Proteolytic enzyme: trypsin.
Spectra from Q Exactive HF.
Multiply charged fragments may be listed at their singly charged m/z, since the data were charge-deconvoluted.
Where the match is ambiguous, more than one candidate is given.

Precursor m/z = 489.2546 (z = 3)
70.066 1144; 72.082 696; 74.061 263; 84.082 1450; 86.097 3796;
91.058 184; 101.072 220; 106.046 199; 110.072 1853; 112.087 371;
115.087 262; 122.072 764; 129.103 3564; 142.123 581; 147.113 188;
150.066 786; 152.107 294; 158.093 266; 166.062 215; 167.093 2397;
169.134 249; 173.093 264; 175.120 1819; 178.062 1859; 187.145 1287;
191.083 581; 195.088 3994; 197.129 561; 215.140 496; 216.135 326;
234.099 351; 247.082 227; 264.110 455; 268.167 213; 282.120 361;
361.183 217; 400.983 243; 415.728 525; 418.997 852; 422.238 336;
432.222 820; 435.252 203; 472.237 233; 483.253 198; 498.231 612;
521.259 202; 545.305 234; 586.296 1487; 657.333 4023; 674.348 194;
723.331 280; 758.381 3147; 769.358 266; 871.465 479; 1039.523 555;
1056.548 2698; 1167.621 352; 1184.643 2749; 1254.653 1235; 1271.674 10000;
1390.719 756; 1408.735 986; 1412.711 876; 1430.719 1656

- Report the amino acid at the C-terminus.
  Arginine, R.

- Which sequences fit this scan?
  GHSKPEREEQLR
Estimated confidence: 99%

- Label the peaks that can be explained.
  imm. P (70.066) | imm. K-NH3 (84.082) | imm. L/I (86.097) | imm. Q (101.072) | imm. H (110.072) | imm. R-NH3 (112.087) | y1-NH3 (158.093) | a2 (167.093) | y1 (175.120) | b2 (195.088) | internal SK (216.135) | b3-H2O (264.110) | b3 (282.120) | y6 2+ (415.728) | p-H2O 3+ (483.253) | y4 (545.305) | y5 (674.348) | y8-NH3 (1039.523) | y8 (1056.548) | y9-NH3 (1167.621) | y9 (1184.643) | y10-NH3 (1254.653) | y10 (1271.674) | y11-H2O (1390.719) | y11 (1408.735)